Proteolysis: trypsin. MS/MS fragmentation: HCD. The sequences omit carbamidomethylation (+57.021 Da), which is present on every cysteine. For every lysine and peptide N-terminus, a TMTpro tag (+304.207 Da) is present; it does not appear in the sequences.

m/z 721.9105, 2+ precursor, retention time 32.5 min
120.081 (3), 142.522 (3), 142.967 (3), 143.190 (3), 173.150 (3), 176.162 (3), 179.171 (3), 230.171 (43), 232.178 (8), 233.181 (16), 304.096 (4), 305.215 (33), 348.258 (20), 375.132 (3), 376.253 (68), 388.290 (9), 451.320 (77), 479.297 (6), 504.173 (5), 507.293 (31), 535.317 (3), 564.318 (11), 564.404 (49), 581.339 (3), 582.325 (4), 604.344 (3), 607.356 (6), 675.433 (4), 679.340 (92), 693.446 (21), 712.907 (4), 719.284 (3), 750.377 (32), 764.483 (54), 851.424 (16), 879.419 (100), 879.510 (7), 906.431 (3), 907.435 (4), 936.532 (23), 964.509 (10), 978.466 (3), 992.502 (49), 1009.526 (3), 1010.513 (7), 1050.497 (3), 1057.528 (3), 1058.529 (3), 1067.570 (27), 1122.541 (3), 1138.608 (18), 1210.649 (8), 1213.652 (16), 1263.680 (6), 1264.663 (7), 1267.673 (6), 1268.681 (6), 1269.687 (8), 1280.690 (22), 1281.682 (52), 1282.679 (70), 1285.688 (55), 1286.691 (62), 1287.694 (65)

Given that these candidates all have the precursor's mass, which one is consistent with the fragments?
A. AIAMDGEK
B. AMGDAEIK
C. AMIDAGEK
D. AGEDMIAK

B = AMGDAEIK.

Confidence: very strong, 99%
Marked peaks:
304.096  int(MGD)
305.215  whole tag
348.258  a1
375.132  int(MGDA)
376.253  b1
451.320  y1
479.297  a2
507.293  b2
564.318  b3
564.404  y2
675.433  y3-H2O
679.340  b4
693.446  y3
712.907  precursor-H2O²⁺
750.377  b5
764.483  y4
851.424  a6
879.419  b6
879.510  y5
936.532  y6
964.509  a7
992.502  b7
1067.570  y7